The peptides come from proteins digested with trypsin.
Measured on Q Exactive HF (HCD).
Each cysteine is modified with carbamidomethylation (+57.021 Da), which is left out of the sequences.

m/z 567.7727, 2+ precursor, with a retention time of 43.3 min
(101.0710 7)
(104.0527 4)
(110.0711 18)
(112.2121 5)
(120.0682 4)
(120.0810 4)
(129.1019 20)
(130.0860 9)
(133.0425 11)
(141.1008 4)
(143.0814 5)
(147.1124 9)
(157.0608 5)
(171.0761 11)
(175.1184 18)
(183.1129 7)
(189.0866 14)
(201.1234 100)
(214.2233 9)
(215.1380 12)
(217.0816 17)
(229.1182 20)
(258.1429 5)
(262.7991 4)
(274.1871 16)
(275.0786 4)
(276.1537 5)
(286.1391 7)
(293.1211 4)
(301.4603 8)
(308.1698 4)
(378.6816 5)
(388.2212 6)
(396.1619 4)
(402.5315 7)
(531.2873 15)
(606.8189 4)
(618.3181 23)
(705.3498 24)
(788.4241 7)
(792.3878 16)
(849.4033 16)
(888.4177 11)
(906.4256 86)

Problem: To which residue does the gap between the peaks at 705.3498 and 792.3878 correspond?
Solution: The gap amounts to 87.0380; the matching residue is serine (S) at residue mass 87.0320.

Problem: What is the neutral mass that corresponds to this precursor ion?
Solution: Result 1133.531 Da; calc: (m/z − 1.00728) × 2.

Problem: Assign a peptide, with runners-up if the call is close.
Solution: DLGGSSSGAEVR [99%]

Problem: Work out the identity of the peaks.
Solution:
- y_1, 175.1184
- y_2, 274.1871
- y_5, 531.2873
- y_6, 618.3181
- y_7, 705.3498
- y_8, 792.3878
- y_9, 849.4033
- y_10, 906.4256
- b_2, 229.1182
- b_3, 286.1391
- y_10-H2O, 888.4177
- a_2, 201.1234
- a_3, 258.1429

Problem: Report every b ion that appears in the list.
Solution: b2 and b3.

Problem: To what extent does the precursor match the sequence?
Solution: From the calculated m/z, 567.7729, an error of -0.4 ppm follows.

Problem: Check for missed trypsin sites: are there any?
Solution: Missed cleavages: none.

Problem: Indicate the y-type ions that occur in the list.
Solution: y1, y2, y5, y6, y7, y8, y9 and y10.